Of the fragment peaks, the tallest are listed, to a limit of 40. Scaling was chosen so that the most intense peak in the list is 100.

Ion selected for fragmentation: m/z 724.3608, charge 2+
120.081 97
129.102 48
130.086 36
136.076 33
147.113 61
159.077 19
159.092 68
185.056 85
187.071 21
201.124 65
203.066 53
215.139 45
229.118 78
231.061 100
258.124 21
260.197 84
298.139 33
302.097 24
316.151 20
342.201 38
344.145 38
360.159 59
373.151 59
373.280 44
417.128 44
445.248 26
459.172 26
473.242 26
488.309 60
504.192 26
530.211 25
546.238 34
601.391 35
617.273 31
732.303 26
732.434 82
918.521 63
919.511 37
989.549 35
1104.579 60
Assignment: DDIDAWMLDILK [99%]
PTMs: none | Elemental formula: C65H102N14O21S | Calculated monoisotopic mass: 1446.7065 Da | Error: +0.4 ppm | Share of listed intensity explained: 74% | Bond coverage: 10 of 11 | Protein: Spectrin beta chain, non-erythrocytic 1 (Sptbn1, Q62261) | Protein's organism: Mus musculus | Measured neutral mass: 1446.707 Da | Peptide ends: one end was not made by the enzyme | Residues whose order the peaks leave open: none
Annotation:
m/z 147.113: y1
m/z 260.197: y2
m/z 373.280: y3
m/z 488.309: y4
m/z 601.391: y5
m/z 732.434: y6
m/z 918.521: y7
m/z 989.549: y8
m/z 1104.579: y9
m/z 231.061: b2
m/z 344.145: b3
m/z 459.172: b4
m/z 530.211: b5
m/z 129.102: y1-H2O
m/z 130.086: y1-NH3
m/z 203.066: a2
m/z 316.151: a3
m/z 159.077: DA-CO internal
m/z 187.071: DA internal
m/z 201.124: DI-CO internal
m/z 229.118: DI internal
m/z 258.124: AW internal
m/z 342.201: LDI internal
m/z 360.159: MLD internal
m/z 373.151: DAW internal
m/z 473.242: MLDI internal
m/z 504.192: DAWM internal
m/z 546.238: WMLD internal
m/z 159.092: immonium W

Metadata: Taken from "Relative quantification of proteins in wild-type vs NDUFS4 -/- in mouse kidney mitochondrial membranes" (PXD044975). The specimen is from Mus musculus. Experimental condition: material: kidney mitochondrial membranes; genotype: wild type; health: healthy; time: age 4-5 weeks. The enzyme used for digestion was trypsin. The measurements used Q Exactive HF as the mass spectrometer and HCD for fragmentation.